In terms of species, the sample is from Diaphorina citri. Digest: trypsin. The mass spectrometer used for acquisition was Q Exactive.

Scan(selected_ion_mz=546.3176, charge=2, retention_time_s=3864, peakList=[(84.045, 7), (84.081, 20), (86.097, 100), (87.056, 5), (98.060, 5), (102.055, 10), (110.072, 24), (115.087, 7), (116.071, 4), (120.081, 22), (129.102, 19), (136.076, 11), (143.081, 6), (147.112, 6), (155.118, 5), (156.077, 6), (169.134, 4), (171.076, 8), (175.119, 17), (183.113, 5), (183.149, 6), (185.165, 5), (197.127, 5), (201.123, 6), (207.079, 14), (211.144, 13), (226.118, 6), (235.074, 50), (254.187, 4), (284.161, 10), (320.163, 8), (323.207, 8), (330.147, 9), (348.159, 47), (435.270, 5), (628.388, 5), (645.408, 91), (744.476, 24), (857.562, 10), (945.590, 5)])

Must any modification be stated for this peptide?
Affirmative: oxidation on M1.

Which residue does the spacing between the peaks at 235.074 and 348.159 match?
The observed gap, 113.085, agrees with the residue mass of leucine or isoleucine (L/I), 113.084.

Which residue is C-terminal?
Arginine (R).

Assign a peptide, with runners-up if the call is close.
1. M[Oxidation]SLVPLLFR [99%]

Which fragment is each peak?
175.119: y1+, 435.270: y3+, 645.408: y5+, 323.207: y5++, 744.476: y6+, 857.562: y7+, 235.074: b2+, 348.159: b3+, 171.076: b2-CH4SO+, 284.161: b3-CH4SO+, 330.147: b3-H2O+, 207.079: a2+, 320.163: a3+, 169.134: int(VP-CO), 183.113: int(SL-H2O), 183.149: int(PL-CO), 197.127: int(VP), 201.123: int(SL), 211.144: int(PL), 86.097: imm(L/I), 120.081: imm(F)